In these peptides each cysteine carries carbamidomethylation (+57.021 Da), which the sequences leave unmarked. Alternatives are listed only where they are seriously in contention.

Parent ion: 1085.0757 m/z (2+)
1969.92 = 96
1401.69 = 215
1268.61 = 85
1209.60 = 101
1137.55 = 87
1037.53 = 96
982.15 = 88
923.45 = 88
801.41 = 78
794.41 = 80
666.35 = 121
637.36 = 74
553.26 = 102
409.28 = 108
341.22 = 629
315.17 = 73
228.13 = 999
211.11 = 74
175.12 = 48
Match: LNLINSIYTTLEQLENYK (0.90)
Elemental formula: C98H157N23O32
Bond coverage: 8 of 17
Neutral mass: 2168.137 Da
Order taken from the database: L1-N2, I4-N5, S6-I7, Y8-L11, E15-K18
Annotation: 553.26 y_4, 666.35 y_5, 794.41 y_6, 923.45 y_7, 1401.69 y_11, 801.41 y_13++, 228.13 b_2, 341.22 b_3, 211.11 b_2-NH3, 637.36 b_6-H2O, 315.17 INS internal

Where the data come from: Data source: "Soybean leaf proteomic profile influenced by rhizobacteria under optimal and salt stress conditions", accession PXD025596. Source organism: Glycine max. The sample was digested using trypsin. Data acquired on Q Exactive HF.